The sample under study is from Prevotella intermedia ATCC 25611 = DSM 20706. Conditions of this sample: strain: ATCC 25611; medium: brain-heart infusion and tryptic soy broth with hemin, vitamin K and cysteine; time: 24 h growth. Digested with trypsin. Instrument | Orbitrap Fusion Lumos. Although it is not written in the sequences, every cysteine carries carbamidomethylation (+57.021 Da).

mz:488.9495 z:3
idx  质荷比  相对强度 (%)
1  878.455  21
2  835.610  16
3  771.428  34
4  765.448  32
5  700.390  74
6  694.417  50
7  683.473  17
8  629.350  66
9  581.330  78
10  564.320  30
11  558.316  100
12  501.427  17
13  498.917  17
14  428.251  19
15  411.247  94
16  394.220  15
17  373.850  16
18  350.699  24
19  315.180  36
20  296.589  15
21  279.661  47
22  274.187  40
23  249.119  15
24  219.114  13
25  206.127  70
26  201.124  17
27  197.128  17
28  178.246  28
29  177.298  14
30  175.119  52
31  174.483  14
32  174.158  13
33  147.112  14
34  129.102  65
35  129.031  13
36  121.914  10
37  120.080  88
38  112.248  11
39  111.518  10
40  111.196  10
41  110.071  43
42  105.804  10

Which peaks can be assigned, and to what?
ion	m/z
y1	175.119
y2	274.187
y3	411.247
y3++	206.127
y4	558.316
y4++	279.661
y5	629.350
y5++	315.180
y6	700.390
y6++	350.699
y7	771.428
y10++	564.320
b5	581.330
b6	694.417
b7	765.448
y3-NH3	394.220
a2	197.128
int(AF)	219.114
int(KDLA)	428.251
imm(H)	110.071
imm(F)	120.080

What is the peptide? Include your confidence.
[Gln->pyro-Glu]-QLIKDLAAAFHVR
Posterior probability: 99%
Not ruled out: none close

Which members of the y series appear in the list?
y1, y2, y3, y4, y5, y6, y7 and y10.